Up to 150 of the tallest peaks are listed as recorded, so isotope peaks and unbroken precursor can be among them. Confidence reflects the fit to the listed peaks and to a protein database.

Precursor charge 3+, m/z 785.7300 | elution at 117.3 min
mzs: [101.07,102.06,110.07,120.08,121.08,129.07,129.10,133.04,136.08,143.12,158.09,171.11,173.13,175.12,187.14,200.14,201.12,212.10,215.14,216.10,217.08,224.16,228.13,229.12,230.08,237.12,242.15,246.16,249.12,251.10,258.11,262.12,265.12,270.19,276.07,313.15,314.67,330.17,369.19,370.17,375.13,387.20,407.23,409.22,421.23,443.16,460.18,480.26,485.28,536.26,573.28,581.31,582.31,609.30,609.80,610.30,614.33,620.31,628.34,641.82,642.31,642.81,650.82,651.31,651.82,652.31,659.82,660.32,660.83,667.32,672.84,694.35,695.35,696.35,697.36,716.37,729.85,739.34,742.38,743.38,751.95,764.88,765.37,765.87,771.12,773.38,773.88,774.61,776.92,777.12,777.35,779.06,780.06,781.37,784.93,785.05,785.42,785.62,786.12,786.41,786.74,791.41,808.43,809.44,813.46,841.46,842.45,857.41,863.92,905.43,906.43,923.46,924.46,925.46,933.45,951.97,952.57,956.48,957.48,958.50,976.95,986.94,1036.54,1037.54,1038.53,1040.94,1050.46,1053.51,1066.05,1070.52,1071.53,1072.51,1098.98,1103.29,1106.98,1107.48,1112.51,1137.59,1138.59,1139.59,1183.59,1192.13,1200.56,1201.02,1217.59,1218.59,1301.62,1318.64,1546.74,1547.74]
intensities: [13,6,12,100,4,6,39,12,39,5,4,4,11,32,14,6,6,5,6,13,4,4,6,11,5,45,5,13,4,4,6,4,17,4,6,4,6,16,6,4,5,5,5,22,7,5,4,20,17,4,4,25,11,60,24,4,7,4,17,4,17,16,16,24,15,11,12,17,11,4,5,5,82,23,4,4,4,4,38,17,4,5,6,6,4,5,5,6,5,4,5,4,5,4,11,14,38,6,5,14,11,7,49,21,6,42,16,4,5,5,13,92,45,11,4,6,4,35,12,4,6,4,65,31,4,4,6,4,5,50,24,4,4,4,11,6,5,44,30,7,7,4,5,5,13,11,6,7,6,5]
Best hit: RLSQEQVDNFTLDINTAYAR as its M+1 isotope, good
Modified residues: none
Formula: C101H160N30O35
Calculated mass: 2353.1662 Da
Share of listed intensity explained: 73%
Backbone bonds with an ion: 17 of 19
From protein: MICOS complex subunit MIC60 (IMMT, Q16891)
Protein positions: 526-545
Protein's organism: Homo sapiens
Precursor neutral mass: 2354.168 Da (M+1 peak)
Order not fixed by the main ion series: R1-L2, S3-Q4
Matched peaks: y1 +R 175.12 | y2 +A 246.16 | y3 +Y 409.22 | y4 +A 480.26 | y5 +T 581.31 | y6 +N 695.35 | y7 +I 808.43 | y8 +D 923.46 | y9 +L 1036.54 | y10 +T 1137.59 | b2 +RL 270.19 | b4 +SQ 485.28 | b5 +E 614.33 | b6 +Q 742.38 | b7 +V 841.46 | b7²⁺ 421.23 | b8 +D 956.48 | b9 +N 1070.52 | b10 +F 1217.59 | b10²⁺ 609.30 | b11 +T 1318.64 | b11²⁺ 659.82 | b12²⁺ +L 716.37 | b13 +D 1546.74 | y1-NH3 158.09 | y7-NH3 791.41 | y8-NH3 906.43 | b9-NH3 1053.51 | b10-NH3 1200.56 | b11-NH3 1301.62 | b11-H2O²⁺ 650.82 | b11-NH3²⁺ 651.31 | b13-H2O²⁺ 764.88 | b13-NH3²⁺ 765.37 | a7 813.46 | internal LS-CO 173.13 | internal TL-CO 187.14 | internal QV-CO 200.14 | internal LS 201.12 | internal TL 215.14 | internal SQ 216.10 | internal QV 228.13 | internal LD 229.12 | internal DN 230.08 | internal FT 249.12 | internal QE 258.11 | internal NF 262.12 | internal TLD 330.17 | immonium Q 101.07 | immonium E 102.06 | immonium F 120.08 | immonium Y 136.08 | immonium F iso1 121.08 | y5 iso1 582.31 | b10²⁺ iso1 609.80 | b10²⁺ iso2 610.30 | b11-NH3²⁺ iso1 651.82 | b11-NH3²⁺ iso2 652.31 | b11²⁺ iso1 660.32 | b11²⁺ iso2 660.83 | y6 iso1 696.35 | y6 iso2 697.36 | b6 iso1 743.38 | b13-NH3²⁺ iso1 765.87 | y7 iso1 809.44 | b7 iso1 842.45 | y8 iso1 924.46 | y8 iso2 925.46 | b8 iso1 957.48 | y9 iso1 1037.54 | b9 iso1 1071.53 | y10 iso1 1138.59 | y10 iso2 1139.59 | b10 iso1 1218.59 | b13 iso1 1547.74

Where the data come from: The sample originates from Homo sapiens. Cleavage enzyme: trypsin. The method of fragmentation was HCD.